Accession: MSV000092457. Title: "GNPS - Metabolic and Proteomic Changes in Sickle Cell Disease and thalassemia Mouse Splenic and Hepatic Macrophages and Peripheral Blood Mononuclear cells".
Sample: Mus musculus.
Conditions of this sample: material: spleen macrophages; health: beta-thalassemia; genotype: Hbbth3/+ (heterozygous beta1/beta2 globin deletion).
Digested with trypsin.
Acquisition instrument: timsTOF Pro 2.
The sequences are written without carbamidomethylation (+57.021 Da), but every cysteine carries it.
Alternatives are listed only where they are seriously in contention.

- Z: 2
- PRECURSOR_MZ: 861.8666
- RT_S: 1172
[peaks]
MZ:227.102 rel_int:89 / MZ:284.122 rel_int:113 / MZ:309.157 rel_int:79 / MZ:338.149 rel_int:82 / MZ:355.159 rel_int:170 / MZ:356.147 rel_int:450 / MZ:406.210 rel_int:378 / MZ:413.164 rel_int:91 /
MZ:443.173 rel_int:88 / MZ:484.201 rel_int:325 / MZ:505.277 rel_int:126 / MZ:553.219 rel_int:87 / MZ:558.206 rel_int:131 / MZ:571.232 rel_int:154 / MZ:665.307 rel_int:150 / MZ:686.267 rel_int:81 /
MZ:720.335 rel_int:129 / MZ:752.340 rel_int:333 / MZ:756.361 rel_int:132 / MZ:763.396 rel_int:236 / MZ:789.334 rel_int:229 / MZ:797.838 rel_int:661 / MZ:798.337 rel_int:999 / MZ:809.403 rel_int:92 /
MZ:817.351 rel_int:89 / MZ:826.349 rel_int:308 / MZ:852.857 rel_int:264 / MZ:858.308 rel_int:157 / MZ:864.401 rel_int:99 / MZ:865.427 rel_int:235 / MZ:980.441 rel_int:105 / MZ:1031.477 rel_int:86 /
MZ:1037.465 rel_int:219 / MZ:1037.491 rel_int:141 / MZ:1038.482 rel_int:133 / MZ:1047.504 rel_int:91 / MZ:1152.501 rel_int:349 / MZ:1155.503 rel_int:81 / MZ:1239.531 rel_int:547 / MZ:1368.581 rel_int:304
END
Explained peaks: {"227.10": "internal PE", "284.12": "internal GPE", "355.16": "b4", "356.15": "internal PEE", "406.21": "y3", "413.16": "internal GPEE", "443.17": "internal PEES", "484.20": "b5", "505.28": "y4", "553.22": "b6-H2O", "558.21": "internal PEESD", "571.23": "b6", "665.31": "y5", "686.27": "b7", "752.34": "y6", "789.33": "y14-NH3^2", "797.84": "y14^2", "798.34": "y14^2 M+1", "817.35": "y15-H2O^2", "826.35": "y15^2", "852.86": "parent-H2O^2", "858.31": "b9", "865.43": "y7", "980.44": "y8", "1037.47": "y9", "1152.50": "y10", "1239.53": "y11", "1368.58": "y12"}
Sequences that fit: {"AGPEESDGDLSCVCVK": 0.99}
Mods: only the fixed ones
Elemental formula: C68H111N19O29S2
Monoisotopic mass: 1721.7237 Da
Matched intensity: 84%
Bonds covered: 12 of 15
Protein: Platelet factor 4 (Pf4, Q9Z126)
Organism: Mus musculus